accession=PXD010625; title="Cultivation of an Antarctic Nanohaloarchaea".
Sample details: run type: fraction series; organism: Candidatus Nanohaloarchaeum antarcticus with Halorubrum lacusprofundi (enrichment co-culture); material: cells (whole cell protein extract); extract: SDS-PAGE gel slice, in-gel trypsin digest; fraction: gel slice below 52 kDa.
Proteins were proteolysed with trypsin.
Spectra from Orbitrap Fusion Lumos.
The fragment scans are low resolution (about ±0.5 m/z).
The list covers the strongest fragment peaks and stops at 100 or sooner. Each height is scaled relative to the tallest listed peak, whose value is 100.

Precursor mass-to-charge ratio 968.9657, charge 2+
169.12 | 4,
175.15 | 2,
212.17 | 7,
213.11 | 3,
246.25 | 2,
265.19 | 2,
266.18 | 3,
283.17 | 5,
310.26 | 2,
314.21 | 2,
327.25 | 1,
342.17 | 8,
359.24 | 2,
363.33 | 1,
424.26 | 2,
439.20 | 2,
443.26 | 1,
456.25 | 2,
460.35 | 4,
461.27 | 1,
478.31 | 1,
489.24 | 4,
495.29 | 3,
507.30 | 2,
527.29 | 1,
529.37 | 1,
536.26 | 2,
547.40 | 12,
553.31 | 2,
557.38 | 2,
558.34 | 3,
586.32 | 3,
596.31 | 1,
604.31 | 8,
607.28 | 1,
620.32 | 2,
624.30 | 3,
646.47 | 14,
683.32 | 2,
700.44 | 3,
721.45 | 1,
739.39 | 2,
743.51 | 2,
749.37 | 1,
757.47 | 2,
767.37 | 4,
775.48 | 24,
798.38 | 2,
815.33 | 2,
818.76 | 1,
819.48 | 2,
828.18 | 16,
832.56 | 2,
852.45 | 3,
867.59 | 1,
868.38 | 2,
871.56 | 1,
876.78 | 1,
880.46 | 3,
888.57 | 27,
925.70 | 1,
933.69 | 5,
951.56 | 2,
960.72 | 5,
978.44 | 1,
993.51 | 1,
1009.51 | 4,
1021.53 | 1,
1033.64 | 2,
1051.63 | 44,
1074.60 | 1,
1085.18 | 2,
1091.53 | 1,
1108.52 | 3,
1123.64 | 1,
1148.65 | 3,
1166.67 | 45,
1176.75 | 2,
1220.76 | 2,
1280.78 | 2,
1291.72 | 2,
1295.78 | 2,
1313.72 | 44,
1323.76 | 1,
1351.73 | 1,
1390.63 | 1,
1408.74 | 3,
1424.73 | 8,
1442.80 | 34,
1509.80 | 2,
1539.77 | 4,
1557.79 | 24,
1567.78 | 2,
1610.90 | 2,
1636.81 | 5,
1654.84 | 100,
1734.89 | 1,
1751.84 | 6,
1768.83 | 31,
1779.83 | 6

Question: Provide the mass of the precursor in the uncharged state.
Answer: 1935.917 Da, the result of (m/z minus 1.00728) times 2.

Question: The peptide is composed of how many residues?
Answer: It contains 17 residues.

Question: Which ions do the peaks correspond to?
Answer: 1654.84: y(14), 1166.67: y(10), 1313.72: y(11), 1051.63: y(9), 1442.80: y(12), 1768.83: y(15), 888.57: y(8), 1557.79: y(13), 775.48: y(7), 828.18: y(14)++, 646.47: y(6), 547.40: y(5), 1424.73: y(12)-H2O, 342.17: y(3)-NH3, 1751.84: y(15)-NH3, 1636.81: y(14)-H2O, 933.69: y(16)++, 283.17: b(3), 460.35: y(4), 1539.77: y(13)-H2O, 169.12: b(2), 495.29: b(5), 624.30: b(6), 266.18: b(3)-NH3, 1148.65: y(10)-H2O, 246.25: y(2), 175.15: y(1), 1291.72: b(11), 1295.78: y(11)-H2O, 359.24: y(3), 1390.63: b(12), 461.27: y(4) iso1

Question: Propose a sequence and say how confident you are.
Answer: APNPDEFDYLEVSTIAR
Reliability: 0.99
Could also be: none

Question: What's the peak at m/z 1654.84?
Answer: Ion: y(14). m/z: 1654.84. Corresponds to the last 14 residues (PDEFDYLEVSTIAR), charge 1+.

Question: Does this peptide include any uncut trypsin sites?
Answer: It has none.